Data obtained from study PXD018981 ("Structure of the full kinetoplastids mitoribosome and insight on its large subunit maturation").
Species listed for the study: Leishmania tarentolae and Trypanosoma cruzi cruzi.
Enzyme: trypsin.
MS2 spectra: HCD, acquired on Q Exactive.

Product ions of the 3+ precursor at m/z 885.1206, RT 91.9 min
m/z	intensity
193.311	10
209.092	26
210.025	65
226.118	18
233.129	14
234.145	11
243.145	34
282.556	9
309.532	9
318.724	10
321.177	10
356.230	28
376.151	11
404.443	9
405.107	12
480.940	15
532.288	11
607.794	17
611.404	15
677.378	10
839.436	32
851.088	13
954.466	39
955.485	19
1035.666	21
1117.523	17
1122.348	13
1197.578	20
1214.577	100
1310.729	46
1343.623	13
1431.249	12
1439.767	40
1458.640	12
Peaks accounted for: 234.145 y2, 321.177 y3, 839.436 y7, 954.466 y8, 1117.523 y9, 1214.577 y10, 607.794 y10++, 1343.623 y11, 1458.640 y12, 243.145 b2, 356.230 b3, 611.404 b5, 1035.666 b9, 1310.729 b11, 1439.767 b12, 226.118 b2-NH3, 376.151 internal PYD, 405.107 internal C[Carbamidomethyl]DE
Peptide call: NKLVRPTLLC[Carbamidomethyl]DEPYDFNRTSSK
Confidence: almost certain
Modified residues: carbamidomethylation on C10; Formula: C115H185N33O37S; Share of listed intensity explained: 64%; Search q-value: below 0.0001; Precursor neutral mass: 2652.340 Da; Order not fixed by the main ion series: N1-K2, V4-R5, P6-L9, F16-T19, S21-K22